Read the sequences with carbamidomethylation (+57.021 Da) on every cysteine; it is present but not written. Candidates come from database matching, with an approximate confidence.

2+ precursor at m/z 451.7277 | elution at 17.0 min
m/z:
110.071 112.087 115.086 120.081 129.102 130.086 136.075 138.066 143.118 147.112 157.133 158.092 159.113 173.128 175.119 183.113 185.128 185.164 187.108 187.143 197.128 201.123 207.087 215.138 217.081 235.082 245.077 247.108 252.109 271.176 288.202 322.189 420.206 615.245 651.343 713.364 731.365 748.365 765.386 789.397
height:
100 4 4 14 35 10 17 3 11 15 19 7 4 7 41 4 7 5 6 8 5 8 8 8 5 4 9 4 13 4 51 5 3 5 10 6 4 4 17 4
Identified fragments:
imm H: 110.071
y2: 288.202
y1: 175.119
y6: 765.386
imm F: 120.081
b2: 252.109
y5: 651.343
y1-NH3: 158.092
b5: 615.245
internal TD: 217.081
imm R-NH3: 112.087
y2-NH3: 271.176
b2-NH3: 235.082
y6-NH3: 748.365
Ranked matches:
* HNFTDIR (confidence 0.60)
* HNFTDLR (confidence 0.35)
Precursor neutral mass: 901.441 Da

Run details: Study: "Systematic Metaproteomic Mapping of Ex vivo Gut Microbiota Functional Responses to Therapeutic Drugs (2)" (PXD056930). Recorded for this sample: organism: human gut metagenome; material: feces (ex vivo cultured gut microbiota). Protease used: trypsin. Fragmentation by HCD; spectra measured on Orbitrap Exploris 480.